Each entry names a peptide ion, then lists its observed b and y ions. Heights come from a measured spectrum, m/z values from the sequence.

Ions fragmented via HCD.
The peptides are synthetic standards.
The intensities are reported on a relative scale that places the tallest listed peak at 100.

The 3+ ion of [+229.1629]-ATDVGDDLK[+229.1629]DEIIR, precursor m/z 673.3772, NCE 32
175.12	2	y_1
288.20	1	y_2
301.21	1	b_1
401.29	1	y_3
517.28	2	b_3
530.33	2	y_4
558.35	3	y_7(2+)
615.87	3	y_8(2+)
645.36	1	y_5
673.37	100	b_5
687.39	1	b_9(2+)
701.89	1	y_10(2+)
744.90	3	b_10(2+)
751.42	3	y_11(2+)
788.40	1	b_6
808.94	1	y_12(2+)
809.42	2	b_11(2+)
859.46	1	y_13(2+)
865.96	1	b_12(2+)
903.43	1	b_7
922.51	2	b_13(2+)

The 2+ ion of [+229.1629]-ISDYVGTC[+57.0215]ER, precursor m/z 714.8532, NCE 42
175.12	72	y_1
304.16	12	y_2
343.25	30	b_1
430.29	13	b_2
464.19	7	y_3
545.31	100	b_3
565.24	5	y_4
622.26	12	y_5
708.38	46	b_4
721.33	9	y_6
807.45	14	b_5
864.47	12	b_6
884.39	47	y_7
965.51	3	b_7
999.42	3	y_8
1086.45	15	y_9
1254.59	5	b_9

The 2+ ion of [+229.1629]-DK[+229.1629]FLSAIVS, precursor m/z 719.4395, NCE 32
205.12	4	y_2
345.20	4	b_1
481.81	9	b_4(2+)
525.32	24	b_5(2+)
547.34	10	y_8(2+)
560.84	97	b_6(2+)
617.38	100	b_7(2+)
666.92	47	b_8(2+)
702.46	1	b_2
849.52	2	b_3
962.61	3	b_4
1049.64	4	b_5
1093.68	3	y_8
1120.68	10	b_6
1233.76	6	b_7

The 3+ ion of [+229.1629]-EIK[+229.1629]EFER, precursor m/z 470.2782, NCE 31
175.12	75	y_1
226.12	1	y_3(2+)
304.16	2	y_2
359.21	9	b_1
415.28	17	b_3(2+)
451.23	18	y_3
472.30	2	b_2
479.80	63	b_4(2+)
525.81	15	y_6(2+)
553.34	37	b_5(2+)
580.27	2	y_4
617.86	100	b_6(2+)

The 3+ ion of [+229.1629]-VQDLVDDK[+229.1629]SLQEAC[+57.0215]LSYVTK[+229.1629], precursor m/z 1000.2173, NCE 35
329.24	53	b_1
376.28	77	y_1
457.30	43	b_2
477.32	74	y_2
572.32	100	b_3
576.39	43	y_3
685.41	26	b_4
686.40	23	b_8(2+)
729.91	25	b_9(2+)
739.46	33	y_4
784.48	28	b_5
786.46	22	b_10(2+)
826.49	58	y_5
850.49	37	b_11(2+)
899.50	59	b_6
915.01	52	b_12(2+)
939.57	25	y_6
950.53	38	b_13(2+)
993.06	43	y_13(2+)
1014.53	57	b_7
1030.54	35	b_14(2+)
1050.57	29	y_14(2+)
1087.08	19	b_15(2+)
1099.60	33	y_7
1108.09	8	y_15(2+)
1130.60	22	b_16(2+)
1170.64	35	y_8
1212.13	9	b_17(2+)
1214.16	19	y_17(2+)
1261.66	9	b_18(2+)
1271.68	6	y_18(2+)
1299.68	23	y_9
1335.71	12	y_19(2+)
1427.74	17	y_10
1540.82	9	y_11
1627.86	8	y_12
1829.01	6	b_12

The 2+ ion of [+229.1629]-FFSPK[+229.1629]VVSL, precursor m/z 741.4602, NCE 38
132.10	1	y_1
219.13	8	y_2
377.24	96	b_1
524.31	53	b_2
533.33	71	b_5(2+)
582.86	100	b_6(2+)
611.34	58	b_3
632.40	66	b_7(2+)
675.91	24	b_8(2+)
774.53	5	y_5
871.58	42	y_6
958.61	18	y_7
1065.65	1	b_5
1105.68	23	y_8
1164.72	2	b_6

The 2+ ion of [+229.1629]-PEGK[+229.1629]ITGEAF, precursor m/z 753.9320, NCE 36
166.09	5	y_1
237.12	3	y_2
456.27	25	b_2
492.32	21	b_5(2+)
513.29	4	b_3
542.84	23	b_6(2+)
571.35	19	b_7(2+)
635.87	100	b_8(2+)
671.39	40	b_9(2+)
870.54	3	b_4
983.63	2	b_5
994.58	2	y_7
1051.60	11	y_8
1180.64	3	y_9